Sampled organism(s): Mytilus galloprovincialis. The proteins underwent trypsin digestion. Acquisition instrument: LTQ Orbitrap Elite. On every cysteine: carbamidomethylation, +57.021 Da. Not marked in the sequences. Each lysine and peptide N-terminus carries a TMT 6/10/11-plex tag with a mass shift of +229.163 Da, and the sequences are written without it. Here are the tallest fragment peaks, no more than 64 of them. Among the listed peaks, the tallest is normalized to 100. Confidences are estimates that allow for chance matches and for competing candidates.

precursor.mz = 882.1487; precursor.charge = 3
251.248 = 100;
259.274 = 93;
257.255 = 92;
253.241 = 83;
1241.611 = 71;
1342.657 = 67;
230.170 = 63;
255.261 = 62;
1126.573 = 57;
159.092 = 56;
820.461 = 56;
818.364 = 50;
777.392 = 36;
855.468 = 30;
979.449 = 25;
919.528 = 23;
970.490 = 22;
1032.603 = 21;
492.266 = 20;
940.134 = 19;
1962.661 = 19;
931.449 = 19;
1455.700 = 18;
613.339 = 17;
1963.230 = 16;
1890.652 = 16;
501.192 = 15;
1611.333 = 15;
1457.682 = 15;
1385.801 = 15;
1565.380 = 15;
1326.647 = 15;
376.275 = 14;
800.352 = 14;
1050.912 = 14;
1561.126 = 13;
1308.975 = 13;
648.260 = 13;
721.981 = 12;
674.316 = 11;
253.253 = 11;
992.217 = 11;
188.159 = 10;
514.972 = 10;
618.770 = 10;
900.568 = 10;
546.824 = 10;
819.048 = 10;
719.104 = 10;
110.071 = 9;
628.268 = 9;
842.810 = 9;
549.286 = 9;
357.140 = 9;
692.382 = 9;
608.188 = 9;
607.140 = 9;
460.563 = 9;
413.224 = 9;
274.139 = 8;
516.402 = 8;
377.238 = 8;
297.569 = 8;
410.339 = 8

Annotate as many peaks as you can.
tag ion (230.170), y(1) (376.275), b(1) (377.238), b(2) (492.266), b(3) (549.286), b(5) (777.392), y(5) (820.461), y(6) (919.528), b(7) (979.449), y(7) (1032.603), b(16)-17^2+ (1126.573)

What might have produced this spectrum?
1. FDGIDSDFKELVSEVEK [almost certain]

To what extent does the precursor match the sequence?
-0.4 ppm, based on a calculated m/z of 882.1490.

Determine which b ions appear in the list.
b1, b2, b3, b5 and b7.

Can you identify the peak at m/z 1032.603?
What appears at m/z 1032.603 is y(7), namely the last 7 residues (LVSEVEK), charge 1+.